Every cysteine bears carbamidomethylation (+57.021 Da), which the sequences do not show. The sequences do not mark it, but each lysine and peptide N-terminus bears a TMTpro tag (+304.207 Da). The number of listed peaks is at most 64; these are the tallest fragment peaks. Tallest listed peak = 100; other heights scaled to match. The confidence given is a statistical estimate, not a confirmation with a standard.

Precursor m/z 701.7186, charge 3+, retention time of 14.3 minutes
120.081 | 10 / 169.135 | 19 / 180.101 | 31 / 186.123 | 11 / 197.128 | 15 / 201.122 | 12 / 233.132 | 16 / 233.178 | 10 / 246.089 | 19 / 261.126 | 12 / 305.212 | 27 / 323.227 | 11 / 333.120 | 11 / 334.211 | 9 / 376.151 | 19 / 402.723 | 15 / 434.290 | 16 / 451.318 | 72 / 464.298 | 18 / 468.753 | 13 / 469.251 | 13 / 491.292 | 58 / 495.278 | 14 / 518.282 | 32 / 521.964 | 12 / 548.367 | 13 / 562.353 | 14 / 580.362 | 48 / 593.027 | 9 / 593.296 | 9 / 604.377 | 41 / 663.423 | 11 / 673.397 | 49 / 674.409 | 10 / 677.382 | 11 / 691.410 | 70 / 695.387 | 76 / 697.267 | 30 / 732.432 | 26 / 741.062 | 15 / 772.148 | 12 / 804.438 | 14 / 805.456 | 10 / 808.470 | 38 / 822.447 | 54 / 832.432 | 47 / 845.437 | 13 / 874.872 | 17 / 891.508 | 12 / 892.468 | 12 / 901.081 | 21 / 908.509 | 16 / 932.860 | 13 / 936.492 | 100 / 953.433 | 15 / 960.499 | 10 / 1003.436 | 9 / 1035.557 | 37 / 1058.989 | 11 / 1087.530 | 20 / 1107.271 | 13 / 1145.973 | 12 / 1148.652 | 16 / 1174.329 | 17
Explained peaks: internal-LS at 201.122, internal-LM(+15.99)-CO at 233.132, internal-MN at 246.089, internal-LM(+15.99) at 261.126, intact tag at 305.212, internal-SMN at 333.120, internal-M(+15.99)LD at 376.151, y1-NH3 at 434.290, y1 at 451.318, y5-H2O++ at 469.251, b1 at 491.292, y2-H2O at 562.353, y2 at 580.362, b2 at 604.377, b3-H2O at 673.397, y3-H2O at 677.382, b3 at 691.410, y3 at 695.387, b4-H2O at 804.438, y4 at 808.470, b4 at 822.447, y5-CH4SO at 891.508, b5 at 936.492, b6 at 1035.557, b7 at 1148.652
Putative peptide: WLSMNVLM(+15.99)LDEK
How sure: 0.99
Alternatives: none
Modified residues: oxidation on M8
Molecular formula: C82[13C]14H157N17[15N]4O26S2
Calculated monoisotopic mass: 2102.1401 Da
Explained intensity: 58%
Bond coverage: 11 of 11
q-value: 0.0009
From protein: Glycine amidinotransferase, mitochondrial (GATM, P50440)
Protein positions: 357-368
Taxon: Homo sapiens
Residues the ladder does not order: none

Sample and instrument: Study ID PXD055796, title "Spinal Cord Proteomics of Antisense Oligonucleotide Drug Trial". Origin (species): Homo sapiens. Sample conditions: run type: fraction series; material: spinal cord tissue; extract: high-pH reversed-phase peptide fraction; fraction: 25. The sample was digested using trypsin. Measured on Orbitrap Astral (HCD).